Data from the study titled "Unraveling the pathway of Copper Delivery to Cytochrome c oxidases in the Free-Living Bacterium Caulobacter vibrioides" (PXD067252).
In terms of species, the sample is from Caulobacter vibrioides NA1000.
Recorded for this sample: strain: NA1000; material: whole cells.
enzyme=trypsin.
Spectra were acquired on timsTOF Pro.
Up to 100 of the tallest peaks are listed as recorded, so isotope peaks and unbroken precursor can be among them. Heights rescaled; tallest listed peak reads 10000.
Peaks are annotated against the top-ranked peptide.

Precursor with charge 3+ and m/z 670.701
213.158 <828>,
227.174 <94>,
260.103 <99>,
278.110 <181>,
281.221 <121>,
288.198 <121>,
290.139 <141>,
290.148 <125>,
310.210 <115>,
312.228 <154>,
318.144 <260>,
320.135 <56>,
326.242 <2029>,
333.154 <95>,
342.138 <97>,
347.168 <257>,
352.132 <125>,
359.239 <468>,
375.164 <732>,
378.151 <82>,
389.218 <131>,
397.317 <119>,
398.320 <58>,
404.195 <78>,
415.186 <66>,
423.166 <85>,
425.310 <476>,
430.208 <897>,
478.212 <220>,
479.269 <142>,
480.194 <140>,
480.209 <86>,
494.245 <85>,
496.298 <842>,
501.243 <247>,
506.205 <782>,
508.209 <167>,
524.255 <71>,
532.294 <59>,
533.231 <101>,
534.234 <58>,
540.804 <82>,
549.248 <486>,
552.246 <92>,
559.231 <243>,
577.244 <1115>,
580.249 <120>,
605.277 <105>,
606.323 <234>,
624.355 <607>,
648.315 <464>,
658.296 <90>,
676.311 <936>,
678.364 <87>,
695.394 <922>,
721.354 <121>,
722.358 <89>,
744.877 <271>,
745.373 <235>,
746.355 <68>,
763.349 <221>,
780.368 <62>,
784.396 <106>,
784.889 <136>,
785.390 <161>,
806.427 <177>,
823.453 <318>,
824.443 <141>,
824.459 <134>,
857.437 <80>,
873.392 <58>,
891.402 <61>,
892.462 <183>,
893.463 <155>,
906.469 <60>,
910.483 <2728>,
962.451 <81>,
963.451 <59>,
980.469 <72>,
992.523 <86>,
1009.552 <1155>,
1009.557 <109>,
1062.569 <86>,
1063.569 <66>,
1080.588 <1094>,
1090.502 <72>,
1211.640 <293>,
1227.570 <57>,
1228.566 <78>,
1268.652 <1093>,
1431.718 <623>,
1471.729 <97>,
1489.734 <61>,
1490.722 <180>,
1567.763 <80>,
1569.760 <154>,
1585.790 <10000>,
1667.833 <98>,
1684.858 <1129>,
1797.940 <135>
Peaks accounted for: 288.198 -> y(2) +LR, 359.239 -> y(3) +A, 496.298 -> y(4) +H, 624.355 -> y(5) +Q, 695.394 -> y(6) +A, 823.453 -> y(7) +Q, 910.483 -> y(8) +S, 1009.552 -> y(9) +V, 1080.588 -> y(10) +A, 540.804 -> y(10)++, 1211.640 -> y(11) +M, 606.323 -> y(11)++, 1268.652 -> y(12) +G, 1431.718 -> y(13) +Y, 744.877 -> y(14)++ +G, 1585.790 -> y(15) +P, 1684.858 -> y(16) +V, 1797.940 -> y(17) +I, 213.158 -> b(2) +VI, 326.242 -> b(3) +I, 425.310 -> b(4) +V, 479.269 -> y(4)-NH3, 678.364 -> y(6)-NH3, 806.427 -> y(7)-NH3, 992.523 -> y(9)-NH3, 1062.569 -> y(10)-H2O, 1567.763 -> y(15)-H2O, 784.396 -> y(15)-H2O++, 784.889 -> y(15)-NH3++, 1667.833 -> y(16)-NH3, 397.317 -> a(4), 227.174 -> II internal, 260.103 -> GMA internal, 310.210 -> IVP internal, 318.144 -> PGY internal, 352.132 -> YGM internal, 375.164 -> PGYG internal, 423.166 -> YGMA internal, 506.205 -> PGYGM internal, 577.244 -> PGYGMA internal, 398.320 -> a(4) isotope, 745.373 -> y(14)++ isotope, 785.390 -> y(15)-NH3++ isotope, 824.459 -> y(7) isotope, 1063.569 -> y(10)-H2O isotope
Candidates:
1. VIIVPGYGMAVSQAQHALR - firm
PTMs: none
Chemical formula: C90H148N26O24S
Cleavages seen: 16 of 18
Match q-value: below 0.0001
Protein: NAD(P) transhydrogenase subunit beta (CCNA_03412, A0A0H3CEU9)